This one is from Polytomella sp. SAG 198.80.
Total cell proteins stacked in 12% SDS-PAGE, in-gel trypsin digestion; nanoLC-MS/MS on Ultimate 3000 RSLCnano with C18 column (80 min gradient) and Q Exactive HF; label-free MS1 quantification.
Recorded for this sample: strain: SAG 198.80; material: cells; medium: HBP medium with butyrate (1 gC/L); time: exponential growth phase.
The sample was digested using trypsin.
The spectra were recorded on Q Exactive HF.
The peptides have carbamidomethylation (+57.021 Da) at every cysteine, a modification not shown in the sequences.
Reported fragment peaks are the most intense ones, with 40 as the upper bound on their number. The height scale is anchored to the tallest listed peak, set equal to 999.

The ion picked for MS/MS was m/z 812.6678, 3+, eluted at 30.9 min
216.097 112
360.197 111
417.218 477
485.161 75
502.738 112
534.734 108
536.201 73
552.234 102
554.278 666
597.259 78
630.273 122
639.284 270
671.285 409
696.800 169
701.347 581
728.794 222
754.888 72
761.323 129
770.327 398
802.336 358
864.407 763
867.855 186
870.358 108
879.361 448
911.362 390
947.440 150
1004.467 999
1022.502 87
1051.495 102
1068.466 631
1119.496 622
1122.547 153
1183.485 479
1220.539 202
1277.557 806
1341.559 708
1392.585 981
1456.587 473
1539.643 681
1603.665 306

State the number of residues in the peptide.
Residues: 22.

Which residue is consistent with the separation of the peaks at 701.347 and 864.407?
Observed 163.060, residue mass 163.063, matched to tyrosine (Y).

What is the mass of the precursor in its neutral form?
Multiplying (m/z − 1.00728) by 3 gives a neutral mass of 2434.982 Da.

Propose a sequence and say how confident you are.
1) NTNDGISMFDGTDGM[+15.9949]YFHGGQR | secure, 99%

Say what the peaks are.
1004.467 is y9-CH4SO | 1392.585 is y13-CH4SO | 1277.557 is y12-CH4SO | 864.407 is y7 | 1341.559 is y12 | 554.278 is y5 | 1068.466 is y9 | 1119.496 is y10-CH4SO | 701.347 is y6 | 1183.485 is y10 | 417.218 is y4 | 1456.587 is y13 | 671.285 is y12^2+ | 770.327 is y14-CH4SO^2+ | 911.362 is y16^2+ | 802.336 is y14^2+ | 1603.665 is y14 | 639.284 is y12-CH4SO^2+ | 728.794 is y13^2+ | 1220.539 is y11-CH4SO | 867.855 is y15^2+ | 696.800 is y13-CH4SO^2+ | 947.440 is y8-CH4SO | 502.738 is y9-CH4SO^2+ | 216.097 is b2 | 360.197 is y3 | 534.734 is y9^2+ | 597.259 is b6-H2O | 485.161 is b5-NH3

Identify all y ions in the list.
y3, y4, y5, y6, y7, y9, y10, y12, y13, y14, y15 and y16.